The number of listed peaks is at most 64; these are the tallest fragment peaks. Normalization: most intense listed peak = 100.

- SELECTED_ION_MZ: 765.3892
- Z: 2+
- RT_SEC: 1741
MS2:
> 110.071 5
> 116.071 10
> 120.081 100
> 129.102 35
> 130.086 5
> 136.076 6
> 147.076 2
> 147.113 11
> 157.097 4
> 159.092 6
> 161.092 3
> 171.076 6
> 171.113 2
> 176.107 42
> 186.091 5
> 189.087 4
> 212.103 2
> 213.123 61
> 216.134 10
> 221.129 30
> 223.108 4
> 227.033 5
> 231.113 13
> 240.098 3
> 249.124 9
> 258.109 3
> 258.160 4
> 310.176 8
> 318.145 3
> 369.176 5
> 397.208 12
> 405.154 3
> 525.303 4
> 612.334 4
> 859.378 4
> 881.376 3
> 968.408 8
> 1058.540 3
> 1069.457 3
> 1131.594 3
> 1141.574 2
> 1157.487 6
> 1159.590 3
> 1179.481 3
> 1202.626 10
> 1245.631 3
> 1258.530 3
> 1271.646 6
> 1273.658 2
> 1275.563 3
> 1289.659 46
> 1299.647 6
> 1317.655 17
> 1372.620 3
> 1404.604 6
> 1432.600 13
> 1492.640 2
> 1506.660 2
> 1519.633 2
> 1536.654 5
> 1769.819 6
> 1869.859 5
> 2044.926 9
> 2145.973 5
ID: WVSQRTATAGTASPP, probability 90%
Modifications: none
Chemical formula: C66H104N20O22
Error: +0.3 ppm
Intensity explained: 26%
From protein: Monoglyceride lipase (MGLL, Q99685)
Position in protein: 289-303
Organism: Homo sapiens
Observed mass: 1528.764 Da
Order taken from the database: W1-G10, A12-S13
Assignments: y1 at 116.071, imm W at 159.092, y2 at 213.123, a2 at 258.160, b10 at 1058.540, a11 at 1131.594, b11-H2O at 1141.574, b11 at 1159.590, a13 at 1289.659, b13-H2O at 1299.647, b13 at 1317.655

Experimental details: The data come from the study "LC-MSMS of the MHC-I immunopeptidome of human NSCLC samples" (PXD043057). Taxonomy: Homo sapiens. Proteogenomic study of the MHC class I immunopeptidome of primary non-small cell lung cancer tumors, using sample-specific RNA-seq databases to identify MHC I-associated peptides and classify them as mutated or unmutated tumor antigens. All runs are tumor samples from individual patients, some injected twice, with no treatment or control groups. Experimental condition: material: lung tumor tissue; clinical group: non-small cell lung carcinoma; extract: MHC class I immunoprecipitation (W6/32), eluted peptides. The peptides went into the measurement without being digested by a protease. The instrument used was orbitrap.